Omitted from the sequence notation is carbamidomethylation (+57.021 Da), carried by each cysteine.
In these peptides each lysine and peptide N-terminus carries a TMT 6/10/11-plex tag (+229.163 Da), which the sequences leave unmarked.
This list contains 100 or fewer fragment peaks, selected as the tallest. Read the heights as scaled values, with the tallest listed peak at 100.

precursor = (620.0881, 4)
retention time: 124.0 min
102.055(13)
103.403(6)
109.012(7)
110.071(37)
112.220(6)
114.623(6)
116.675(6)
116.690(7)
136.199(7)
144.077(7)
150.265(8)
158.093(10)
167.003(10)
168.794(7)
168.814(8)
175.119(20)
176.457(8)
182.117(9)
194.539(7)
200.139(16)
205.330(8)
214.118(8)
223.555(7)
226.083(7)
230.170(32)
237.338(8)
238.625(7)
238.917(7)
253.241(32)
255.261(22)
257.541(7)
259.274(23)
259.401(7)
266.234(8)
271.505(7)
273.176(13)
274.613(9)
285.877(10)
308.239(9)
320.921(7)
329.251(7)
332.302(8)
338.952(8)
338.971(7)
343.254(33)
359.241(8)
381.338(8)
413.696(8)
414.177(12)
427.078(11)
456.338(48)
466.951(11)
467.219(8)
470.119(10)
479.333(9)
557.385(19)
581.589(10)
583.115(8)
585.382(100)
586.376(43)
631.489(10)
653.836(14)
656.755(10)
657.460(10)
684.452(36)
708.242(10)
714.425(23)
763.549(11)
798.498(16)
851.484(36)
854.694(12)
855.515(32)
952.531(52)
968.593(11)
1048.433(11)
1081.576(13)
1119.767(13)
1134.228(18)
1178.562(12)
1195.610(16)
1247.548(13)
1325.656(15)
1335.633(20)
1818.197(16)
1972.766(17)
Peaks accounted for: 175.119 [y1], 359.241 [y3], 714.425 [y6], 851.484 [y7], 952.531 [y8], 1081.576 [y9], 1195.610 [y10], 343.254 [b1], 456.338 [b2], 585.382 [b3], 684.452 [b4], 798.498 [b5], 855.515 [b6], 158.093 [y1-NH3], 653.836 [y11-H2O++], 557.385 [a3], 214.118 [VN internal], 102.055 [immonium E], 110.071 [immonium H], 230.170 [tag ion]
Possible identities:
1. ILEVNGANIENETHQQVIAR: 99%
Theoretical neutral mass: 2476.3237 Da
Precursor error: -0.2 ppm
Matched intensity: 45%
Bonds covered: 13 of 19
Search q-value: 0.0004
Source protein: Na(+)/H(+) exchange regulatory cofactor NHE-RF1 (MGAL_10B090183, A0A8B6EU84)
Organism: Mytilus galloprovincialis
Residues whose order the peaks leave open: A7-E10, Q15-V17, I18-A19

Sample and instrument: This sample is of Mytilus galloprovincialis origin. Experimental condition: run type: fraction series; material: gills; mixed conditions: control, solvent control (acetone) and TDCPP 10 µg/L at 7 and 28 days; extract: high pH reversed-phase peptide fraction; fraction: fraction 3. Cleaved with trypsin. Spectra were acquired on LTQ Orbitrap Elite.